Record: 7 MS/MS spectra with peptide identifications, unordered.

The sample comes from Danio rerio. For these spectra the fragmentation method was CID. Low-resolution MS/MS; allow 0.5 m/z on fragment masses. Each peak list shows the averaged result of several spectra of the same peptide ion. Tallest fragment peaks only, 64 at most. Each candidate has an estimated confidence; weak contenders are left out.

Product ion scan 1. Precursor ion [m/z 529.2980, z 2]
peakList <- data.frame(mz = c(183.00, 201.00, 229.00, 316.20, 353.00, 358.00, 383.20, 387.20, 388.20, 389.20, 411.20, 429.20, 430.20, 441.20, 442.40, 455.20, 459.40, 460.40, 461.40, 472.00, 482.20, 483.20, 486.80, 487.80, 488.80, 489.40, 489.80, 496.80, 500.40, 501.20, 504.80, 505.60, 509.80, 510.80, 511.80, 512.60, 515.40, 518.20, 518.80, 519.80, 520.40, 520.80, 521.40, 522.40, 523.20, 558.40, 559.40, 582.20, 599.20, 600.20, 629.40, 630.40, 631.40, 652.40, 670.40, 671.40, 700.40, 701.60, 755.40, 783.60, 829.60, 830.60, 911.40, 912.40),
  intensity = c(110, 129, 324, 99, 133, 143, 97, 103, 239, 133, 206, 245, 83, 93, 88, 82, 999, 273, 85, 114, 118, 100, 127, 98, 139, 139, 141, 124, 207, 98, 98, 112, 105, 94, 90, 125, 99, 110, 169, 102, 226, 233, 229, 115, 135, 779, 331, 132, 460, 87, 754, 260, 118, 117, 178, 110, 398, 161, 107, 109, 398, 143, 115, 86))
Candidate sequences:
  LDEAAVALQK, 99%
Modified residues: none
Bond coverage: 8 of 9
Fragment assignments: y3 388.20, y4 459.40, y5 558.40, y6 629.40, y7 700.40, y8 829.60, b2 229.00, b3 358.00, b4 429.20, b5 500.40, b6 599.20, b7 670.40, b8 783.60, b9 911.40, y4-H2O 441.20, b4-H2O 411.20, b5-H2O 482.20, b7-H2O 652.40, a2 201.00, precursor-H2O++ 520.40, b4 iso1 430.20, y4 iso1 460.40, y5 iso1 559.40, b6 iso1 600.20, y6 iso1 630.40, y7 iso1 701.60, y8 iso1 830.60

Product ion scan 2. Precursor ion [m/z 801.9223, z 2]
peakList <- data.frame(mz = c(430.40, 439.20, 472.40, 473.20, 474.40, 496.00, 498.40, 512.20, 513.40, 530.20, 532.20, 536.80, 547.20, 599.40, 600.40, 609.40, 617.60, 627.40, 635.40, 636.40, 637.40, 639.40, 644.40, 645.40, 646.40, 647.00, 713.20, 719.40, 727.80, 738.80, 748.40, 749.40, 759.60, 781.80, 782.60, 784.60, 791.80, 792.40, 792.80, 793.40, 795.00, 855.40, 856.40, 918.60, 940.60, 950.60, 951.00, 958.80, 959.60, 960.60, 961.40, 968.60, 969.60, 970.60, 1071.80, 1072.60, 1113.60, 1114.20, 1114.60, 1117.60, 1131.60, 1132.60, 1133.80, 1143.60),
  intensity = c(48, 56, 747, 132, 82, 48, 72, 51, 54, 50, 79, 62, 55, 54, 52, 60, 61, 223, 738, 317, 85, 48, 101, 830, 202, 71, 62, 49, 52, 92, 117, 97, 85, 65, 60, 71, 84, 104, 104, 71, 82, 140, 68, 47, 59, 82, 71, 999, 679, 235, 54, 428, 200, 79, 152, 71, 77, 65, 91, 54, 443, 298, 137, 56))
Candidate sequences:
  DTDEALPILYPSLR, 90%
Modified residues: none
Bond coverage: 5 of 13
Fragment assignments: y4 472.40, y5 635.40, y6 748.40, y8 958.80, y9 1071.80, b5 532.20, b6 645.40, b8 855.40, b9 968.60, b10 1131.60, b6-H2O 627.40, b9-H2O 950.60, b10-H2O 1113.60, y4 iso1 473.20, y5 iso1 636.40, b6 iso1 646.40, b8 iso1 856.40, b9 iso1 969.60, b10 iso1 1132.60

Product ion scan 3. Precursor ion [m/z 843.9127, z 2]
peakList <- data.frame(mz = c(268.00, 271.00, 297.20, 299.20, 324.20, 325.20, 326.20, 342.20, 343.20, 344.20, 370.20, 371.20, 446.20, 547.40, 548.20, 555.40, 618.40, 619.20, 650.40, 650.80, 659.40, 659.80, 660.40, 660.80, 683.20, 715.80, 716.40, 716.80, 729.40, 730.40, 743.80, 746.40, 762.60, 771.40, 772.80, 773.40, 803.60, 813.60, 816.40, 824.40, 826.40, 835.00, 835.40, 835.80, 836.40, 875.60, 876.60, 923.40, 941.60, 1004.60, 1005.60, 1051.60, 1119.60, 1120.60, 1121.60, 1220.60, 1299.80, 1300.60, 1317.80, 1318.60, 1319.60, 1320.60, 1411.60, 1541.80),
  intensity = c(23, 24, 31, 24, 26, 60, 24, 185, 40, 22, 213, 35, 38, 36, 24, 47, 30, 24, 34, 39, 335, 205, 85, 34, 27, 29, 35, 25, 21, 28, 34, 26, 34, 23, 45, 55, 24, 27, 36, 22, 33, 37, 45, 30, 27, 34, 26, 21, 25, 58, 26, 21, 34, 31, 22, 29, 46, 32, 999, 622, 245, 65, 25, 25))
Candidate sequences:
  AAGGIPTDEEQATGLEK, 99%
Modified residues: none
Bond coverage: 9 of 16
Fragment assignments: y4 446.20, y5 547.40, y6 618.40, y7 746.40, y8 875.60, y9 1004.60, y10 1119.60, y11 1220.60, y12 1317.80, y12++ 659.40, b5 370.20, b10 941.60, y7-NH3 729.40, y12-H2O 1299.80, b10-H2O 923.40, b11-H2O 1051.60, a5 342.20, precursor-H2O++ 835.00, b5 iso1 371.20, y9 iso1 1005.60

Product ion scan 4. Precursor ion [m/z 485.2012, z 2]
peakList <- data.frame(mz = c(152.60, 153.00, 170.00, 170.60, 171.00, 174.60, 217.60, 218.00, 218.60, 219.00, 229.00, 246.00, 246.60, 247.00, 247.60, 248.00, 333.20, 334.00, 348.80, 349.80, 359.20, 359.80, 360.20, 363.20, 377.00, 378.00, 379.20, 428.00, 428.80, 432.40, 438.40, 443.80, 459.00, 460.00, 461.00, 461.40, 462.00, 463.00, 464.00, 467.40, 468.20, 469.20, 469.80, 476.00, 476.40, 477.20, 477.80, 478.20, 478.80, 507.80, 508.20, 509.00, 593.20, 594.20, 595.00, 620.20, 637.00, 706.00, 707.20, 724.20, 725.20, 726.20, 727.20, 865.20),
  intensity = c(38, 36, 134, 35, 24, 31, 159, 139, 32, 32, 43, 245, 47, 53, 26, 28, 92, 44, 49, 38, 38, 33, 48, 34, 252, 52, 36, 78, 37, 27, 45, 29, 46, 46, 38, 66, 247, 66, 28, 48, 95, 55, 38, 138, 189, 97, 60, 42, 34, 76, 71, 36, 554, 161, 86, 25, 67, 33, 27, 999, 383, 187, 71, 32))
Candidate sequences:
  NMMMESAR, 99%
Modified residues: none
Bond coverage: 4 of 7
Organism: Danio rerio
Fragment assignments: y3 333.20, y4 462.00, y5 593.20, y6 724.20, b3 377.00, b4 508.20, b5 637.00, a2 218.00, b2 or y2 246.00, precursor-H2O++ 476.40, b3 iso1 378.00, y4 iso1 463.00, y5 iso1 594.20, y6 iso1 725.20

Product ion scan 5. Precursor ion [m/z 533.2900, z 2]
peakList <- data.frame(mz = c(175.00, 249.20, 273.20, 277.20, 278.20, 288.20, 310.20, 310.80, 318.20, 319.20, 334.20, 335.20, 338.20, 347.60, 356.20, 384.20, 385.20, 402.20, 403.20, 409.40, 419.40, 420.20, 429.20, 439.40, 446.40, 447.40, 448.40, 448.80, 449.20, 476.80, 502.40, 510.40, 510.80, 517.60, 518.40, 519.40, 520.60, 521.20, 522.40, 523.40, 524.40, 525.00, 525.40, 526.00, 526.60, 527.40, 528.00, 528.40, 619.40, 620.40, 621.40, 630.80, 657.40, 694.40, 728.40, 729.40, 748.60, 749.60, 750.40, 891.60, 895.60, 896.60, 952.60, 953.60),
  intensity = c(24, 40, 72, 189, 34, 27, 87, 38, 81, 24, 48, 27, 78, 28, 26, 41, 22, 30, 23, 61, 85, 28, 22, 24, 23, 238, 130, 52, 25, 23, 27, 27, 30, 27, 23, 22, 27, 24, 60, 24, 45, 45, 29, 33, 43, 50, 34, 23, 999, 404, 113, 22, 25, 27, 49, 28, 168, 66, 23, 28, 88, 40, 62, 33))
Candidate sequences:
  LGFEPLAYR, 99%
Modified residues: none
Bond coverage: 8 of 8
Fragment assignments: y2 338.20, y3 409.40, y4 522.40, y5 619.40, y5++ 310.20, y6 748.60, y7 895.60, y8 952.60, b3 318.20, b4 447.40, b6 657.40, b7 728.40, b8 891.60, a4 419.40, y4 iso1 523.40, y5 iso1 620.40, b7 iso1 729.40, y6 iso1 749.60, y7 iso1 896.60, y8 iso1 953.60

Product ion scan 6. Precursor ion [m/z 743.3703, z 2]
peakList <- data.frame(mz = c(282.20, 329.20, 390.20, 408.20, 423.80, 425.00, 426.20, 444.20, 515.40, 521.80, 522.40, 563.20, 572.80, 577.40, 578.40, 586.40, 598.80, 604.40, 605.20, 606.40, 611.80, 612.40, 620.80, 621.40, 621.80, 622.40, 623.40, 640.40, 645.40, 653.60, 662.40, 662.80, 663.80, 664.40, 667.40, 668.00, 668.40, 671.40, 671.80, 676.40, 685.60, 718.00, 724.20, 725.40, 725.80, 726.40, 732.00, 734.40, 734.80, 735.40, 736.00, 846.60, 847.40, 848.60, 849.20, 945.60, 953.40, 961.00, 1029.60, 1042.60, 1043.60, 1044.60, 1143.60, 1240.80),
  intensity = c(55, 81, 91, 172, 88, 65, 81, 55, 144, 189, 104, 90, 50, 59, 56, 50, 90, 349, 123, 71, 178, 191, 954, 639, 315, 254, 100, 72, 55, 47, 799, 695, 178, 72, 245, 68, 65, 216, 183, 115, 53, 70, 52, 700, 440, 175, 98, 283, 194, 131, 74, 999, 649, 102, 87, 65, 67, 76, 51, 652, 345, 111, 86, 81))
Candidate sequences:
  GSTPTPVPSFGEGPR, 99%
Modified residues: none
Bond coverage: 9 of 14
Fragment assignments: y3 329.20, y5 515.40, y6 662.40, y8 846.60, y8++ 423.80, y9 945.60, y10 1042.60, y10++ 521.80, y11 1143.60, y12 1240.80, y12++ 620.80, y13++ 671.40, b5 444.20, b7 640.40, y6-NH3 645.40, b5-H2O 426.20, b10-H2O 953.40, precursor-H2O++ 734.40, y8 iso1 847.40, y10 iso1 1043.60

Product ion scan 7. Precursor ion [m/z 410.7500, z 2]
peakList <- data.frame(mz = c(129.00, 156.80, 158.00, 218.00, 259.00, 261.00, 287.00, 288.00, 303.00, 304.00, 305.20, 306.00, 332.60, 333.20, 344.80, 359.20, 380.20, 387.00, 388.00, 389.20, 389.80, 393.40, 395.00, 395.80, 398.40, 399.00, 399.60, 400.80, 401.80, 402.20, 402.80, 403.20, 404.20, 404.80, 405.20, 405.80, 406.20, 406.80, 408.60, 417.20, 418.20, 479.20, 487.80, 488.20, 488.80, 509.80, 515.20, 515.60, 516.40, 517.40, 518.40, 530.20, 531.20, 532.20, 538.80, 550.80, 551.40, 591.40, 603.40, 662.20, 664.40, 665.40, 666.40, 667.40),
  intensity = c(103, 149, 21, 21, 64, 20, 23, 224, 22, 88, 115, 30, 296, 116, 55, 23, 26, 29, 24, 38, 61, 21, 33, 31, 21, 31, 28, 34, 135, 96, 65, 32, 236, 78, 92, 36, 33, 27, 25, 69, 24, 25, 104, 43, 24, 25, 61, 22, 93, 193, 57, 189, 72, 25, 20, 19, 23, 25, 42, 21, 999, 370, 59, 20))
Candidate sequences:
  GVFIVSAK, 98%
Modified residues: none
Bond coverage: 5 of 7
Fragment assignments: y2 218.00, y3 305.20, y4 404.20, y5 517.40, y6 664.40, y6++ 332.60, b3 304.00, b4 417.20, b5 516.40, b6 603.40, y3-NH3 288.00, a2 or y1-H2O 129.00, precursor-H2O++ 401.80, b4 iso1 418.20, y5 iso1 518.40, y6 iso1 665.40